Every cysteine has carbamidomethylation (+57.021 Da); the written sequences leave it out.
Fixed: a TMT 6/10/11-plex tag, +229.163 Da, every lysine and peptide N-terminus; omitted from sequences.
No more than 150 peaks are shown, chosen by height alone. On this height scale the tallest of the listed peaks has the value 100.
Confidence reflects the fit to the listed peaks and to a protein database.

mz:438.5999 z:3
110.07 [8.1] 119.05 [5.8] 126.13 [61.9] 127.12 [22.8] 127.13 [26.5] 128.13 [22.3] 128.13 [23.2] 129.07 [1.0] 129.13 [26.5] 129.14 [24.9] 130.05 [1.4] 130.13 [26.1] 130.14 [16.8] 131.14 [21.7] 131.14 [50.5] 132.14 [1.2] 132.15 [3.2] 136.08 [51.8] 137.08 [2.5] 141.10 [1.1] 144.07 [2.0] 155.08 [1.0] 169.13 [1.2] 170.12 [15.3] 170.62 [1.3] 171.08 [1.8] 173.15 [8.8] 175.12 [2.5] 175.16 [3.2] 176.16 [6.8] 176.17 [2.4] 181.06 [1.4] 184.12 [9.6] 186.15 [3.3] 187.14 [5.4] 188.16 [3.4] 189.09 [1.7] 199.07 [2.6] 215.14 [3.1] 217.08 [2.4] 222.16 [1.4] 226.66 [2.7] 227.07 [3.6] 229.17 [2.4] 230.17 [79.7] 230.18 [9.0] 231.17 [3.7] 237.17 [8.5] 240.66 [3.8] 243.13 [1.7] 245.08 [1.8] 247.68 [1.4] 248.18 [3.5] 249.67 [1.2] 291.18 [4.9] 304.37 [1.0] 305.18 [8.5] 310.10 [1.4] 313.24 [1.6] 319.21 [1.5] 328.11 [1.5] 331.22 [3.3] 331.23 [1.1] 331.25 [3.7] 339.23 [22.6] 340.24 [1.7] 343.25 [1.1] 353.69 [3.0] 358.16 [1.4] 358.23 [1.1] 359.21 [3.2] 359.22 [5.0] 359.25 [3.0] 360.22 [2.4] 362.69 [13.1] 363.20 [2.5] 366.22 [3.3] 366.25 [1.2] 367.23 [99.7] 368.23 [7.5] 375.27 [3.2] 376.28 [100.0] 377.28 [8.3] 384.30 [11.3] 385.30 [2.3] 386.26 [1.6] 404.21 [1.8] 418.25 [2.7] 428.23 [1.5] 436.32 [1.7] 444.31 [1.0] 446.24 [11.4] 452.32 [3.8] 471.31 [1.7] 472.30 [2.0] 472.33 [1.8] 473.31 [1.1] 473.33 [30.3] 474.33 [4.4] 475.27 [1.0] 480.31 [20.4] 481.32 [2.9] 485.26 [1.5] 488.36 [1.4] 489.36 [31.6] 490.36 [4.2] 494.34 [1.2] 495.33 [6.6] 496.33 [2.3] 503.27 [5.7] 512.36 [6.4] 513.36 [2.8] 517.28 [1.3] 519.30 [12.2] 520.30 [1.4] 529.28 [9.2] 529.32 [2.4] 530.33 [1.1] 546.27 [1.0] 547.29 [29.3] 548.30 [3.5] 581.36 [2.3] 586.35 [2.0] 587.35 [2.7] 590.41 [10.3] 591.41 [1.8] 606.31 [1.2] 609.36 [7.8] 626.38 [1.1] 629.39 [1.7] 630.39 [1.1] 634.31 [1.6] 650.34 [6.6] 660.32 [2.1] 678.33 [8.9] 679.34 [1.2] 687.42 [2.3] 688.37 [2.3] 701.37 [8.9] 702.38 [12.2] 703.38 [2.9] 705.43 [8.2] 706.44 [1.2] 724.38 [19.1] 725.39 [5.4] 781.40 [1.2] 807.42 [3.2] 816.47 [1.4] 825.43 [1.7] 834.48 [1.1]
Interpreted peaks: 376.28: y(1) +K, 489.36: y(2) +L, 590.41: y(3) +T, 705.43: y(4) +D, 834.48: y(5) +E, 367.23: b(1) +H, 184.12: b(1)++, 480.31: b(2) +L, 240.66: b(2)++, 609.36: b(3) +E, 305.18: b(3)++, 724.38: b(4) +D, 362.69: b(4)++, 825.43: b(5) +T, 359.25: y(1)-NH3, 687.42: y(4)-H2O, 816.47: y(5)-H2O, 353.69: b(4)-H2O++, 807.42: b(5)-H2O, 404.21: b(5)-H2O++, 339.23: a(1), 452.32: a(2), 581.36: a(3), 187.14: int. TL-CO, 189.09: int. DT-CO, 199.07: int. DT-H2O, 215.14: int. TL, 217.08: int. DT, 227.07: int. ED-H2O, 243.13: int. LE, 245.08: int. ED, 358.16: int. LED, 110.07: H immonium, 230.17: tag ion, 126.13: reporter ion, 127.12: reporter ion, 127.13: reporter ion, 128.13: reporter ion, 128.13: reporter ion, 129.13: reporter ion, 129.14: reporter ion, 130.13: reporter ion, 130.14: reporter ion, 131.14: reporter ion, 131.14: reporter ion, 132.14: reporter ion isotope, 132.15: reporter ion isotope, 231.17: tag ion isotope, 340.24: a(1) isotope, 363.20: b(4)++ isotope, 368.23: b(1) isotope, 377.28: y(1) isotope, 481.32: b(2) isotope, 490.36: y(2) isotope, 591.41: y(3) isotope, 706.44: y(4) isotope, 725.39: b(4) isotope
Leading candidate: HLEDTLK
Match confidence: 99%
Alternatives: nothing close
Chemical formula: C53[13C]8H102N12[15N]2O17 | Theoretical neutral mass: 1312.7756 Da | Intensity explained: 68% | Bond coverage: 6 of 6 | Precursor neutral mass: 1312.778 Da

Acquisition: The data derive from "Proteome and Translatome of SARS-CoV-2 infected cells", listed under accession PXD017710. The sample was prepared from Homo sapiens. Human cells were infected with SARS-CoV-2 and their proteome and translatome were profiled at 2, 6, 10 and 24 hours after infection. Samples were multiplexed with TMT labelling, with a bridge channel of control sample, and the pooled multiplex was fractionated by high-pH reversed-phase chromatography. Digestion of the proteins employed trypsin. Run on Q Exactive HF, fragmented with HCD.